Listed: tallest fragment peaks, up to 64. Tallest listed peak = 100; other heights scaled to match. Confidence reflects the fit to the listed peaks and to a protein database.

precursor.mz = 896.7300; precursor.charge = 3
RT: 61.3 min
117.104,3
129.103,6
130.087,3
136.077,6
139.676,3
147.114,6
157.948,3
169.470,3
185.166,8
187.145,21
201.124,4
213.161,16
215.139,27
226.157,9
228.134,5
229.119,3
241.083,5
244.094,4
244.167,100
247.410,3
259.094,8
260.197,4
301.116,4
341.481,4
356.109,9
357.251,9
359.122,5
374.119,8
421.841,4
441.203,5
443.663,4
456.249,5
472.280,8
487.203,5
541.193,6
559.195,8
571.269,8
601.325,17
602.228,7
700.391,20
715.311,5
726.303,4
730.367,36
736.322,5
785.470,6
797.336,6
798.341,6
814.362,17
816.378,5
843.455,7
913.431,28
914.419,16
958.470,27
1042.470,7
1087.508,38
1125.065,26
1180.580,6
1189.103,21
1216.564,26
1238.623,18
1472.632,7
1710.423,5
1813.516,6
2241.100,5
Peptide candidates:
- VLENDENVEEGN(+0.98)EEEDLEEDIPK, fair
- VLENDENVEEGNEEEDLEEDIPK with an M+1 precursor, speculative
The extra dalton could be deamidation or an isotope peak.
From protein: Zinc finger protein DPF3 (DPF3, Q92784)
Fragment matches for the leading candidate: 129.103 -> y1-H2O | 130.087 -> y1-NH3 | 147.114 -> y1 | 185.166 -> a2 | 201.124 -> internal-VE-CO | 213.161 -> b2 | 226.157 -> y2-H2O | 229.119 -> internal-VE | 241.083 -> internal-EE-H2O | 244.094 -> internal-EN | 244.167 -> y2 | 259.094 -> internal-EE | 356.109 -> internal-N(+0.98)EE-H2O | 357.251 -> y3 | 359.122 -> internal-END | 374.119 -> internal-N(+0.98)EE | 456.249 -> b4 | 472.280 -> y4 | 487.203 -> internal-EEDL | 571.269 -> b5 | 601.325 -> y5 | 730.367 -> y6 | 797.336 -> b7-NH3 | 814.362 -> b7 | 843.455 -> y7 | 913.431 -> b8 | 958.470 -> y8 | 1042.470 -> b9 | 1216.564 -> y10

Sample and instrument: Taxon: Homo sapiens. Digestion was done with trypsin. Fragmentation method: HCD.